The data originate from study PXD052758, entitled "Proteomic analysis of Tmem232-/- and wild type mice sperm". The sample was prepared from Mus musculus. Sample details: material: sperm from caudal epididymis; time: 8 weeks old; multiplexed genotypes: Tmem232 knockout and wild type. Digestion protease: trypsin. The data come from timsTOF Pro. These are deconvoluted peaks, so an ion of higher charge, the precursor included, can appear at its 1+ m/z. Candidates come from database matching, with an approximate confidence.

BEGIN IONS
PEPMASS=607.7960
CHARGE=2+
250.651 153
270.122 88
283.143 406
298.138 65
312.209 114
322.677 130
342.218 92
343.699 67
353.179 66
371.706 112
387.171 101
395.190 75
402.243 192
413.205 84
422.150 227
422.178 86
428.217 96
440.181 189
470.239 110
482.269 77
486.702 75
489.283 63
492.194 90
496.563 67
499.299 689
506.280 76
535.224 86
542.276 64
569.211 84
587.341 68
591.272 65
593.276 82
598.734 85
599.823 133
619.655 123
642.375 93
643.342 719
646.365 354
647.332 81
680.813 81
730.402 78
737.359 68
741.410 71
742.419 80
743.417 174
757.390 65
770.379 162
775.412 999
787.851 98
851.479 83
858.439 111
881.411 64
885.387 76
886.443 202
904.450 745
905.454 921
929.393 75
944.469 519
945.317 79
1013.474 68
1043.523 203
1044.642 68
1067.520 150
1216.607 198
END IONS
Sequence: FYEEFPINR [high, 99%]
Modifications: none; Elemental formula: C58H79N13O16; Monoisotopic mass: 1213.5768 Da; Mass error: +0.6 ppm; Explained intensity: 38%; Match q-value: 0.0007; Source protein: N-acetylgalactosamine-6-sulfatase (Galns, Q571E4); Location: 187-195; Stretches of unproven order: I7-R9
Explained peaks: {"a2": 283.143, "y3": 402.243, "b3-H2O": 422.178, "b3": 440.181, "y4-NH3": 482.269, "y4": 499.299, "y5": 646.365, "y6-H2O": 757.390, "y6": 775.412, "y7-H2O": 886.443, "y7": 904.450, "y8": 1067.520}